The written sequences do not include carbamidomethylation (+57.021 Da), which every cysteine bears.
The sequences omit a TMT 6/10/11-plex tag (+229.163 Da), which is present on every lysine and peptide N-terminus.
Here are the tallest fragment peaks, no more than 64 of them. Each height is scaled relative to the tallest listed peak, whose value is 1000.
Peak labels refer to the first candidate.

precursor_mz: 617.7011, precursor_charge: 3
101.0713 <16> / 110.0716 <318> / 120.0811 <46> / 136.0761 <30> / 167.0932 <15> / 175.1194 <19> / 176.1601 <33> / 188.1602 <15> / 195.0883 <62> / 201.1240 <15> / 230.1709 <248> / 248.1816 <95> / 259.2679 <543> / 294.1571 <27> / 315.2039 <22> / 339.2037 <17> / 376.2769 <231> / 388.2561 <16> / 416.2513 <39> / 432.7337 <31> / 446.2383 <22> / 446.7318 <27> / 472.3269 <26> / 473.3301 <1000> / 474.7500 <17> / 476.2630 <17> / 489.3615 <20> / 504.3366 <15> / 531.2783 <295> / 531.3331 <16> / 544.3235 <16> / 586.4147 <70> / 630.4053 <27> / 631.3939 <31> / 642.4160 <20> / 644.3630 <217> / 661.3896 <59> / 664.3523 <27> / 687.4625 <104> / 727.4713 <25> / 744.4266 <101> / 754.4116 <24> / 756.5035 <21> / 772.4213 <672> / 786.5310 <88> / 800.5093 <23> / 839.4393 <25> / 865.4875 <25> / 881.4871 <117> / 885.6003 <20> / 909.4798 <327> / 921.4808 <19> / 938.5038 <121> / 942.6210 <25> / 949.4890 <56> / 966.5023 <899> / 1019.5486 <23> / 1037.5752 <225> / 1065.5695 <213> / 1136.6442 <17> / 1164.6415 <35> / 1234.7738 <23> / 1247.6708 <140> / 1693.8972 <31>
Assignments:
y1: 376.2769
y2: 473.3301
y3: 586.4147
y4: 687.4625
y5: 786.5310
y6: 885.6003
y7: 942.6210
b1: 416.2513
b2: 531.2783
b3: 644.3630
b4: 772.4213
b5: 909.4798
b6: 966.5023
b7: 1065.5695
b8: 1164.6415
y8-H2O++: 531.3331
b4-H2O: 754.4116
b5-H2O++: 446.2383
b5-NH3++: 446.7318
b6-H2O++: 474.7500
b9-H2O: 1247.6708
a1: 388.2561
a4: 744.4266
a5: 881.4871
a6: 938.5038
a7: 1037.5752
a8: 1136.6442
int(HG-CO): 167.0932
int(HG): 195.0883
int(VT): 201.1240
int(HGV): 294.1571
Q immonium: 101.0713
H immonium: 110.0716
whole tag: 230.1709
Assignment: WDLQHGVVTIPK (secure)
Modifications: only the fixed ones
Formula: C81[13C]8H141N19[15N]2O21
Precursor error: -0.3 ppm
Intensity explained: 81%
Bonds covered: 11 of 11
From protein: Glyoxal reductase (yvgN, O32210)
Position in protein: 221-232
Taxon: Bacillus subtilis
Residues whose order the peaks leave open: none

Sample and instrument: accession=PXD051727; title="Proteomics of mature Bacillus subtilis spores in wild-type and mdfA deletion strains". The sample was prepared from Bacillus subtilis PY79. Peptides were generated by digestion with trypsin. Instrument for these spectra: Orbitrap Fusion.